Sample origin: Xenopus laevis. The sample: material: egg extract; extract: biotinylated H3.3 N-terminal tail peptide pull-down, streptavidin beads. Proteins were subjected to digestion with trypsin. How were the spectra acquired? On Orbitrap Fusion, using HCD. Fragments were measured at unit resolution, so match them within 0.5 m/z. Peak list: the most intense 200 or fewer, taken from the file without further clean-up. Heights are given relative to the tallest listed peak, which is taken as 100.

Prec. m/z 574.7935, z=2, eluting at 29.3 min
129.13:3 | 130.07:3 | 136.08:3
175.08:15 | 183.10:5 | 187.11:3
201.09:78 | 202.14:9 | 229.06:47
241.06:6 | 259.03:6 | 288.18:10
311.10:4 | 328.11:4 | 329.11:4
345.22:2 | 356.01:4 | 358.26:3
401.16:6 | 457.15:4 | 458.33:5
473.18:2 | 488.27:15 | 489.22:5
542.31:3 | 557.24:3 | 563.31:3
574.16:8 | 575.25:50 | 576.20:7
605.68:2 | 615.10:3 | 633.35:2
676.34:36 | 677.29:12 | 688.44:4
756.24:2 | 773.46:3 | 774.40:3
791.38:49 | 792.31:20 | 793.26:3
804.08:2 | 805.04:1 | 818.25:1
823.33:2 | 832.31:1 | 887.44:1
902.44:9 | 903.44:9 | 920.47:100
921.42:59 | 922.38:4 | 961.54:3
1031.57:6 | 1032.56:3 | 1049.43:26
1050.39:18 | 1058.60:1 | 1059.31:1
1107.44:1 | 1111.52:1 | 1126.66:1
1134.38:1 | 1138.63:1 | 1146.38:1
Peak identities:
920.47  y8+
201.09  a2+
921.42  y8+ M+1
791.38  y7+
229.06  b2+
676.34  y6+
1049.43  y9+
792.31  y7+ M+1
1050.39  y9+ M+1
175.08  y1+
488.27  y4+
677.29  y6+ M+1
288.18  y2+
902.44  y8-H2O+
1031.57  y9-H2O+
401.16  y3+
489.22  y4+ M+1
1032.56  y9-H2O+ M+1
773.46  y7-H2O+
557.24  y5-H2O+
473.18  b4+
First choice: VEEDTSSILR
Confidence: very high, 99%
Mods: none
Elemental formula: C47H81N13O20
Cleavages seen: 8 of 9
Taxon: Xenopus laevis
Neutral mass: 1147.572 Da
Order not shown by the fragments: T5-S6